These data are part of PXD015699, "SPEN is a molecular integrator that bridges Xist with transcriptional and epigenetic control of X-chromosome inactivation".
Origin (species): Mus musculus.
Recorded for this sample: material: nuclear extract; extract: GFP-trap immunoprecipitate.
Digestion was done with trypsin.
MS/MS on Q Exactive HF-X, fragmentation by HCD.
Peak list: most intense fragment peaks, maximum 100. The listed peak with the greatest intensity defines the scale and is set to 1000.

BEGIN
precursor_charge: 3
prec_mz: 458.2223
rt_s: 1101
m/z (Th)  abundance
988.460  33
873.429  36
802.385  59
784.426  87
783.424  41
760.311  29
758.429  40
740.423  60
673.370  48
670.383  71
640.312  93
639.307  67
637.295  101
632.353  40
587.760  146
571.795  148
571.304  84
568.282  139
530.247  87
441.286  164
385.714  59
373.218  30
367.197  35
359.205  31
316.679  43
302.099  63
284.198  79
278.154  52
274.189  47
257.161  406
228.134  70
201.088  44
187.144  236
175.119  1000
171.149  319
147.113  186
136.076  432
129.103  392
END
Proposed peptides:
* VVDADASKGDHMK - 99%
Mods: none; Theoretical neutral mass: 1371.6453 Da; Precursor mass error: -0.1 ppm; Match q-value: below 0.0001; Protein match: BCL-6 corepressor (Bcor, Q8CGN4); Protein's organism: Mus musculus; Observed mass: 1371.645 Da; Residues the ladder does not order: D3-A4, S7-G9, D10-H11
Fragment ions:
y1-18: 129.10
y1: 147.11
a2: 171.15
y2: 278.15
int(DAD): 302.10
b4-18: 367.20
y4: 530.25
y11(2+): 587.76
y12(2+): 637.30
y7: 802.39
y8: 873.43
y9: 988.46